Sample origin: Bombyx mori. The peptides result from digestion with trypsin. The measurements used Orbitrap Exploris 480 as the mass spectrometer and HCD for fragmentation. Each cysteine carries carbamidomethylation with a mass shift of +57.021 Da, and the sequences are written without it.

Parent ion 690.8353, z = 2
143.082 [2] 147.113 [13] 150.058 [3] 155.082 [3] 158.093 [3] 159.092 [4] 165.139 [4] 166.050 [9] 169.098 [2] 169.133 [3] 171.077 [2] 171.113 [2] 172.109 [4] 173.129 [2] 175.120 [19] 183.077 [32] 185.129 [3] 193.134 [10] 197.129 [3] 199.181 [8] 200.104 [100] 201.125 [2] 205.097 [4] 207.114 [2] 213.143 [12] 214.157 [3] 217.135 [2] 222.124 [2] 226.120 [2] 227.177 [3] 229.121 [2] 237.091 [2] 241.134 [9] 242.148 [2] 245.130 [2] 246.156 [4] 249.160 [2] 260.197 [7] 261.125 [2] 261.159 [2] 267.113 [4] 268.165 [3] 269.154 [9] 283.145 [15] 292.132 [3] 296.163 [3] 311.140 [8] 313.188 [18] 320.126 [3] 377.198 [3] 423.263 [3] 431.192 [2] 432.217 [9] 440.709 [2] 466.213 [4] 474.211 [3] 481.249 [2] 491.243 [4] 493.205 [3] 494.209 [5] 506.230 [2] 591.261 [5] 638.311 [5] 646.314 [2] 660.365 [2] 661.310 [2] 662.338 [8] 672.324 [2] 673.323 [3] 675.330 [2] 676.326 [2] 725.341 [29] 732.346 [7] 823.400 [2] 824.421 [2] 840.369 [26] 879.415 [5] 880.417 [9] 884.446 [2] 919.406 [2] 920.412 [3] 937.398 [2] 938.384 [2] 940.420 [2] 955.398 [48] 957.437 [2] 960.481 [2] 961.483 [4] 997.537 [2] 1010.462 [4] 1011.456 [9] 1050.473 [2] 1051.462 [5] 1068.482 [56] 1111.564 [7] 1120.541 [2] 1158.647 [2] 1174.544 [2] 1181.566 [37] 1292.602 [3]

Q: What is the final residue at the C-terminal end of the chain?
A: Arginine, R.

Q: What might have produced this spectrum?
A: AQILDDSFNMAR
How sure: 0.99
Alternative assignments: nothing close

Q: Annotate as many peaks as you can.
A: 158.09: y1-NH3, 172.11: a2, 175.12: y1, 183.08: b2-NH3, 199.18: internal-IL-CO, 200.10: b2, 201.13: internal-LD-CO, 227.18: internal-IL, 229.12: internal-LD, 246.16: y2, 296.16: b3-NH3, 313.19: b3, 377.20: y3, 474.21: y4-NH3, 491.24: y4, 638.31: y5, 646.31: y11-H2O(2+), 725.34: y6, 840.37: y7, 955.40: y8, 1050.47: y9-H2O, 1051.46: y9-NH3, 1068.48: y9, 1181.57: y10, 1292.60: y11-NH3

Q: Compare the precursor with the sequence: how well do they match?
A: Calc. m/z 690.8325, error +4.1 ppm.

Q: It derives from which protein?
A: Aminopeptidase (apn2, O76151), residues 613 to 624 (not unique: other genes encoding it, 1).